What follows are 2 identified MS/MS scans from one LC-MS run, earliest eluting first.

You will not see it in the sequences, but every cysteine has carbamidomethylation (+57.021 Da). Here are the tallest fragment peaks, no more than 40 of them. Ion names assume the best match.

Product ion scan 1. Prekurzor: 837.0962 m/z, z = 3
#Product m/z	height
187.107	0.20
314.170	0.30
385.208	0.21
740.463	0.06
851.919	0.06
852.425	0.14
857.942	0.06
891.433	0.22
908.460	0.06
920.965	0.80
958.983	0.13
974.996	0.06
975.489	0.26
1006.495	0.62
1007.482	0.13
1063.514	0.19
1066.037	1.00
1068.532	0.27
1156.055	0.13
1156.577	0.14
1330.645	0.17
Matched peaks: 920.965: y18 2+; 1006.495: y20 2+; 314.170: b3; 385.208: b4; 1330.645: y13; 974.996: b20 2+
First choice: VVDALGNPIDGKGPLGNTETDAVEK (90%)

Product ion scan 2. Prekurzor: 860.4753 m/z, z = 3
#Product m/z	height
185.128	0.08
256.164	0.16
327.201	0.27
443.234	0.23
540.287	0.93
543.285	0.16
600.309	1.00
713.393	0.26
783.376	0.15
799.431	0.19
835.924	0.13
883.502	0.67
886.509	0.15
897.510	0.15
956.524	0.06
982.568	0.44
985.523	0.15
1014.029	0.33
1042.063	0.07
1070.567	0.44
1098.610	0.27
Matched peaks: 600.309: y7; 883.502: y10; 982.568: y11; 327.201: b3; 713.393: y8; 799.431: b15 2+; 543.285: y6; 897.510: b8
First choice: QVVRDVSLSIDSGQIVGLLGPNGAGK (90%)

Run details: The sample derives from Pseudomonas putida KT2440. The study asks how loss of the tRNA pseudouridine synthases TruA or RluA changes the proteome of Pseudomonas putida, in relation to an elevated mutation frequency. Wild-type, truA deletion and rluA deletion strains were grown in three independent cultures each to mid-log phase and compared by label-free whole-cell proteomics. The sample: strain: PaW85 (KT2440 isogenic); material: whole cells; genotype: rluA deletion; medium: M9 glucose + casamino acids; time: mid-log phase. The proteins had been digested by trypsin. Analysis was carried out on LTQ Orbitrap XL.